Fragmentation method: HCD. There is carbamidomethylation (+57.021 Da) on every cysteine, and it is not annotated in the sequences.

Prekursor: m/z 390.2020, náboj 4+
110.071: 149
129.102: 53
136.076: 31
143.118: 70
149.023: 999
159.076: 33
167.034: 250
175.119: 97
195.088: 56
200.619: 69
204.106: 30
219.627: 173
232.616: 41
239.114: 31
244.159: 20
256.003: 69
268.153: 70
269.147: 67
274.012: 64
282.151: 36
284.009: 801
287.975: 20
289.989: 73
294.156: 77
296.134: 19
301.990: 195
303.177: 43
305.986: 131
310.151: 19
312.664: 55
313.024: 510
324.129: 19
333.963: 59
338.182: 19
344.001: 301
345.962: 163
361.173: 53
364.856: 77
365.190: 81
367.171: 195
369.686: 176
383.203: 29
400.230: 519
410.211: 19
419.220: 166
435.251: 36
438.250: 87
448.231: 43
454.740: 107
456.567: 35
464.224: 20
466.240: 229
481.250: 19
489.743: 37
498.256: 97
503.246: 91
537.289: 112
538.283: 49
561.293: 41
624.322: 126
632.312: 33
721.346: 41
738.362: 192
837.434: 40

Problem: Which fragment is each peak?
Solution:
  110.07 imm(H)
  175.12 y1
  200.62 y3++
  269.15 y4++
  282.15 b6++
  294.16 int HGV
  296.13 int THG
  303.18 y2
  310.15 b3
  312.66 y5++
  361.17 y6-NH3++
  364.86 y10+++
  365.19 y10+++ isotope
  367.17 b4
  369.69 y6++
  383.20 y3-NH3
  400.23 y3
  410.21 y7-H2O++
  419.22 y7++
  448.23 b5-H2O
  454.74 y8++
  466.24 b5
  489.74 y9-NH3++
  498.26 y9++
  537.29 y4
  624.32 y5
  632.31 b7-H2O
  738.36 y6
  837.43 y7

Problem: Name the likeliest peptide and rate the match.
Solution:
#1 ATHGVPSAVNSHPQR: 99%